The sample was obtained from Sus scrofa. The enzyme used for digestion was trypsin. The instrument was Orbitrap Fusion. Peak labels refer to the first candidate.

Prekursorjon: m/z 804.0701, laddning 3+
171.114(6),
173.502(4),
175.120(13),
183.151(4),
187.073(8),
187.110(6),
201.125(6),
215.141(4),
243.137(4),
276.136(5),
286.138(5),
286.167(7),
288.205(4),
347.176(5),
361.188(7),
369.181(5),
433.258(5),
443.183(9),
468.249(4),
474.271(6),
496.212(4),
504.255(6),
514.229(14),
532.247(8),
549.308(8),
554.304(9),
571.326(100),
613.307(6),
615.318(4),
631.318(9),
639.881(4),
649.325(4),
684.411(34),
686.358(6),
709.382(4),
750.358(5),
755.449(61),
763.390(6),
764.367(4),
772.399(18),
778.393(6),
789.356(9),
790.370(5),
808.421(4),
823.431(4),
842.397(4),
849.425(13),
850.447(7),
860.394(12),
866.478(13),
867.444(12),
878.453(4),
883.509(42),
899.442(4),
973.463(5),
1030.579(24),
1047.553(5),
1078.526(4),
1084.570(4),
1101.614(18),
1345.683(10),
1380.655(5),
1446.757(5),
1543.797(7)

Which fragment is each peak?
{"y1+ +R": 175.120, "y3+ +GE": 361.188, "y4+ +L": 474.271, "y5+ +P": 571.326, "y5++": 286.167, "y6+ +L": 684.411, "y7+ +A": 755.449, "y8+ +Q": 883.509, "y9+ +F": 1030.579, "y10+ +A": 1101.614, "y12+ +N[Deamidated]E": 1345.683, "y13+ +T": 1446.757, "y14+ +P": 1543.797, "y14++": 772.399, "b2+ +EG": 187.073, "b3+ +V": 286.138, "b6+ +YTV": 649.325, "b8+ +FA": 867.444, "b13+": 1380.655, "y5-NH3+": 554.304, "y8-NH3+": 866.478, "y8-H2O++": 433.258, "y14-H2O++": 763.390, "b5-H2O+": 532.247, "b6-H2O+": 631.318, "b7-H2O+": 778.393, "b8-H2O+": 849.425, "int LG": 171.114, "int TV": 201.125, "int FQ": 276.136, "int AFQ": 347.176, "int PTN[Deamidated]E": 443.183}

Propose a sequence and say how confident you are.
1. EGVYTVFAPTN[Deamidated]EAFQALPLGER	0.95

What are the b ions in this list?
b2, b3, b6, b8 and b13.

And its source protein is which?
Transforming growth factor-beta-induced protein ig-h3 (TGFBI, O11780), residues 534 to 555; number of other genes with the same peptide: 13.